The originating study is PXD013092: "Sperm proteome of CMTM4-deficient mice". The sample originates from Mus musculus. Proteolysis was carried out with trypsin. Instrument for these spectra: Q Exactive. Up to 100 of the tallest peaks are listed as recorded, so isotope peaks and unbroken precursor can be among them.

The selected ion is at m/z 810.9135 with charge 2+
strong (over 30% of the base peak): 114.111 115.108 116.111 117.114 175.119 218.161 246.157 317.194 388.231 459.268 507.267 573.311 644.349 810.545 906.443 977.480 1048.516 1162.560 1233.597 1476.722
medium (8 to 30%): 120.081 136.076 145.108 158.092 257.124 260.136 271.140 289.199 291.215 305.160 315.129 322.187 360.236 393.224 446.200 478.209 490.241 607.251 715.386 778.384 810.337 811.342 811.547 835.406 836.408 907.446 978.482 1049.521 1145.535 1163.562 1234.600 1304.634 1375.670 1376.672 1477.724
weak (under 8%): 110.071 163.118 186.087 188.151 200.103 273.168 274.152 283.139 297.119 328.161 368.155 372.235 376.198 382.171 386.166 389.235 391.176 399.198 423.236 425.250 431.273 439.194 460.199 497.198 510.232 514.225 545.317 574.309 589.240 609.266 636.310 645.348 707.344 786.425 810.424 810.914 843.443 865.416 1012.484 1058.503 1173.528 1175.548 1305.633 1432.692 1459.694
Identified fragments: 175.119 y1, 322.187 y2, 393.224 y3, 507.267 y4, 636.310 y5, 707.344 y6, 778.384 y7, 835.406 y8, 906.443 y9, 977.480 y10, 1048.516 y11, 1162.560 y12, 1233.597 y13, 1304.634 y14, 1375.670 y15, 246.157 b1, 317.194 b2, 388.231 b3, 459.268 b4, 573.311 b5, 644.349 b6, 715.386 b7, 786.425 b8, 843.443 b9, 158.092 y1-NH3, 305.160 y2-NH3, 376.198 y3-NH3, 490.241 y4-NH3, 1145.535 y12-NH3, 218.161 a1, 289.199 a2, 360.236 a3, 431.273 a4, 545.317 a5, 810.914 parent^2, 186.087 internal AN, 200.103 internal AAG, 257.124 internal AAN, 271.140 internal AAAG, 297.119 internal AEN-H2O, 315.129 internal AEN, 328.161 internal AAAN, 386.166 internal AAEN, 120.081 immonium F, 145.108 intact tag, 114.111 tag reporter, 115.108 tag reporter, 116.111 tag reporter, 117.114 tag reporter, 389.235 b3 M+1, 574.309 b5 M+1, 645.348 b6 M+1, 836.408 y8 M+1, 907.446 y9 M+1, 978.482 y10 M+1, 1049.521 y11 M+1, 1163.562 y12 M+1, 1234.600 y13 M+1, 1305.633 y14 M+1, 1376.672 y15 M+1
Possible peptides:
* (+144.10)-TAAANAAAGAAENAFR (firm, 99%)
Modifications: an iTRAQ 4-plex tag on the N-terminus | Calculated monoisotopic mass: 1619.8138 Da | Intensity explained: 79% | Bond coverage: 15 of 15 | Measured neutral mass: 1619.812 Da | Residues whose order the peaks leave open: none